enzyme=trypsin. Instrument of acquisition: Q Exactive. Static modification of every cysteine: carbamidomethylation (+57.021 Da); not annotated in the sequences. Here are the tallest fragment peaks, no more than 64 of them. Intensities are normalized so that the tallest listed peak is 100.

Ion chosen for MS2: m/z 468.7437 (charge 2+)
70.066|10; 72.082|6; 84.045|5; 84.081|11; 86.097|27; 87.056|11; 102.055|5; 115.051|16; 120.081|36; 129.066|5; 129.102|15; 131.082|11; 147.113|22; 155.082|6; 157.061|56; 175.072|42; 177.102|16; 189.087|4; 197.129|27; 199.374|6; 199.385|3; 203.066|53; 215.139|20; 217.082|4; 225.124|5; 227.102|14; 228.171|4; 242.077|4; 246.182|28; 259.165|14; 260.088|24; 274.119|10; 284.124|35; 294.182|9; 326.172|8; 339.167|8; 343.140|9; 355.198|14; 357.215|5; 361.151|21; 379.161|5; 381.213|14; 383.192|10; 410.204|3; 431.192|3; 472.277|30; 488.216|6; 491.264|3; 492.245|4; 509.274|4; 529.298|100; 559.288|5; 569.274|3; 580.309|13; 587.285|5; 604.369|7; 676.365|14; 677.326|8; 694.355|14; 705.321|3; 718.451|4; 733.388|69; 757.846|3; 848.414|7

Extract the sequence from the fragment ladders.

The precursor sits at m/z 468.7437 with charge 2+, so the neutral mass is 935.473 Da.

y ladder as read from the C-terminus, with water plus a proton (19.018) as the base:
y1 147.113: +128.095 = K
y2 294.182: +147.069 = F
y3 381.213: +87.031 = S
y4 509.274: +128.061 = Q
y5 580.309: +71.035 = A
y6 694.355: +114.046 = N
Last y ion to whole peptide (MH+): 242.13 = possibly E + L/I, or K + N

Result: (242.13 Da)NAQSFK, incomplete where a mass is shown.

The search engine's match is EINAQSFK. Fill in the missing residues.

242.13 Da is EI, whose residues add up to 242.127.
Whole peptide: calculated 935.471 Da, measured 935.473.

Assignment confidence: 99%
Peak annotations: {"84.045": "imm E-H2O", "84.081": "imm K-NH3", "86.097": "imm L/I", "87.056": "imm N", "102.055": "a1", "120.081": "imm F", "129.102": "y1-H2O", "147.113": "y1", "215.139": "a2", "225.124": "b2-H2O", "294.182": "y2", "339.167": "b3-H2O", "381.213": "y3", "410.204": "b4-H2O", "491.264": "y4-H2O", "492.245": "y4-NH3", "509.274": "y4", "580.309": "y5", "677.326": "y6-NH3", "694.355": "y6"}
Likely interfering peptide: SDGFGPEVK, 2+, precursor 468.23. Ions: b2 203.066, y2 246.182, b3 260.088, y4 472.277, y5 529.298, y6 676.365, y7 733.388, y8 848.414